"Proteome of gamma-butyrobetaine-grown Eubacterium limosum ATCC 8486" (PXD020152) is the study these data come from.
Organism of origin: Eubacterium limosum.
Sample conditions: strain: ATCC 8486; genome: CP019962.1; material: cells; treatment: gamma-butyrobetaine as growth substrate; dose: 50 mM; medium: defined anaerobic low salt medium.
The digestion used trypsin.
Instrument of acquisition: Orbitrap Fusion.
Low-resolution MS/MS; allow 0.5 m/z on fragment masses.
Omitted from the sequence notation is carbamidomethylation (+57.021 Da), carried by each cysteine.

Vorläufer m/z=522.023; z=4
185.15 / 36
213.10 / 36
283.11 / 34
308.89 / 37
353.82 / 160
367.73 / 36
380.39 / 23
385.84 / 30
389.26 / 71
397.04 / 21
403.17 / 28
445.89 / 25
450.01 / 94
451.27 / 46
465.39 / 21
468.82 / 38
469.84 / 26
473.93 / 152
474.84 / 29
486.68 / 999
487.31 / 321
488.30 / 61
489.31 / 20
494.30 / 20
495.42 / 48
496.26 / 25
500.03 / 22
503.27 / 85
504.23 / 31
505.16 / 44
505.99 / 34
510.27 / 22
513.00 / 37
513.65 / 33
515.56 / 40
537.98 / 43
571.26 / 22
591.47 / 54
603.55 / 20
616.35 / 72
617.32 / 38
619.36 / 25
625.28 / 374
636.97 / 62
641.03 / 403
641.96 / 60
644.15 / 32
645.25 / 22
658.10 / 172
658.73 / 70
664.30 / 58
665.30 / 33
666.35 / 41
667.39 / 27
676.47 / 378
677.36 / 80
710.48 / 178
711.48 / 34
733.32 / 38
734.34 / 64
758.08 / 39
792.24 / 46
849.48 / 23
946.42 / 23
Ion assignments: 185.15 a2+, 213.10 b2+, 389.26 y3+, 473.93 b12+++, 503.27 y4+, 504.23 y4+ isotope, 571.26 b5+, 591.47 y9++, 625.28 y15+++, 641.03 y10++, 658.10 y16+++, 666.35 y5+, 676.47 y11++, 710.48 b12++, 734.34 b6+
First choice: LVKDDYAVRPDFYNELK
Confidence in the match: confident, 99%
Runners-up: -
Mods: none
Calculated mass: 2084.0579 Da
Bonds covered: 9 of 16
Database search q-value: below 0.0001
Observed mass: 2084.063 Da